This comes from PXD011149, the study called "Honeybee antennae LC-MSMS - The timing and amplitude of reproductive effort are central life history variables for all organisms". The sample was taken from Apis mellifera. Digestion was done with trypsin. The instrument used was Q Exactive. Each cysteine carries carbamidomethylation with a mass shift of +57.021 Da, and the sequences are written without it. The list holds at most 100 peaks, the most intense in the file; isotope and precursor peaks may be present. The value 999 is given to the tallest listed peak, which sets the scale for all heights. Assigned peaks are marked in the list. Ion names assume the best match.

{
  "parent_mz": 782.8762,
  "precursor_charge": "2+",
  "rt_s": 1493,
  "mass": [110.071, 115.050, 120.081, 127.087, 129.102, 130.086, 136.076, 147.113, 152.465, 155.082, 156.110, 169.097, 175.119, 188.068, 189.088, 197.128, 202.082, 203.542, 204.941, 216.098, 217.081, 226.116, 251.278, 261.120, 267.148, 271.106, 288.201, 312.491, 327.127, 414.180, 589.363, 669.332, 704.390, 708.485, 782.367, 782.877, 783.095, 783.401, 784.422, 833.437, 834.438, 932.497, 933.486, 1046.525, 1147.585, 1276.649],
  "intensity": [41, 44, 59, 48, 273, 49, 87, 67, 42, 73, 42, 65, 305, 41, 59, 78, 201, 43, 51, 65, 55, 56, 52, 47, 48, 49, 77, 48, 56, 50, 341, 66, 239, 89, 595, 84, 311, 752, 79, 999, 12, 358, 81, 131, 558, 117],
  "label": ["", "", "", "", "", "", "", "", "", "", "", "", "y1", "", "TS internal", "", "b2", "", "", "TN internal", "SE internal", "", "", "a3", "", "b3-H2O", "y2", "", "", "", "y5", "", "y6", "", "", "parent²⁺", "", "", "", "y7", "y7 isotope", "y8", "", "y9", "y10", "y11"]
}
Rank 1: SNSETNVEDTSILR [0.99]
Modified residues: none
Precursor error: +0.1 ppm
Explained intensity: 52%
Backbone bonds with an ion: 10 of 13
Neutral mass: 1563.738 Da
Order not shown by the fragments: S1-N2, T10-I12